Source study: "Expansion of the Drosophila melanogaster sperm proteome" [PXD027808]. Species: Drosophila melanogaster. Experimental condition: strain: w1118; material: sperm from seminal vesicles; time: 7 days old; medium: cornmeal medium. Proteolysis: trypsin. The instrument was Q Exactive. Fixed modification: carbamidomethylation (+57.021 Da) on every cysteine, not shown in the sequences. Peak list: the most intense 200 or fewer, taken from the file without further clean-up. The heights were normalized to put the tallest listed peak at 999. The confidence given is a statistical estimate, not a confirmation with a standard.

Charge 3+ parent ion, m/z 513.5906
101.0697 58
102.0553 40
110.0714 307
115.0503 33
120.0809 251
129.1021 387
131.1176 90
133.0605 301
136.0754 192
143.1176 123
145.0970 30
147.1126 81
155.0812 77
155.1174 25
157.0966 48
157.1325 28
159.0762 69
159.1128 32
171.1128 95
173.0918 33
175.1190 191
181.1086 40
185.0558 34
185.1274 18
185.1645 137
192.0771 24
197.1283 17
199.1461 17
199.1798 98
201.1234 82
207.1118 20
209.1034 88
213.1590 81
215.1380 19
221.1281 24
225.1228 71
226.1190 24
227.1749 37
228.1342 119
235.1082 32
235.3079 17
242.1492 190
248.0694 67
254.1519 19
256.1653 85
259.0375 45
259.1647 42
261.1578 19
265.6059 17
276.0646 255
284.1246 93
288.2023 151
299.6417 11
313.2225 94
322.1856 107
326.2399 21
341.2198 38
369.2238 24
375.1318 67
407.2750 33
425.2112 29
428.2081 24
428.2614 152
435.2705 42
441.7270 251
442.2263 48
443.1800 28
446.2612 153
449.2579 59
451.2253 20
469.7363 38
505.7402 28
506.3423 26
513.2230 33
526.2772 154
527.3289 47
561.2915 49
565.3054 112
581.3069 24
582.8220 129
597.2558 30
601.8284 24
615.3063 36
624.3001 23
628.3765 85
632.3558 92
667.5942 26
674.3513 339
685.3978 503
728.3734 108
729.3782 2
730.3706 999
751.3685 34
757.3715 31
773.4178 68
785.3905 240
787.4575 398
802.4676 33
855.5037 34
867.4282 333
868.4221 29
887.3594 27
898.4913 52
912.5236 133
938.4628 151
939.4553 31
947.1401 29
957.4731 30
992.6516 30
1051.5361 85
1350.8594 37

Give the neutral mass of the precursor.
The neutral mass is 1537.750 Da, from (m/z − 1.00728) × 3.

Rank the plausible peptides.
DCVIIAHPSEEIR
P(correct): 99%

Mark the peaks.
imm. E (102.06) | imm. H (110.07) | y1 (175.12) | a2 (248.07) | b2 (276.06) | y2 (288.20) | int(IAH) (322.19) | int(VII) (326.24) | b3 (375.13) | y7-H2O²⁺ (425.21) | int(IIAH) (435.27) | y8²⁺ (469.74) | y9²⁺ (526.28) | y10²⁺ (582.82) | y5-H2O (615.31) | y11²⁺ (632.36) | y6 (730.37) | y7 (867.43) | y8 (938.46) | y9 (1051.54)

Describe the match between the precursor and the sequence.
Since the calculated m/z is 513.5926, the error works out to -3.8 ppm.

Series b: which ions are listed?
b2 and b3.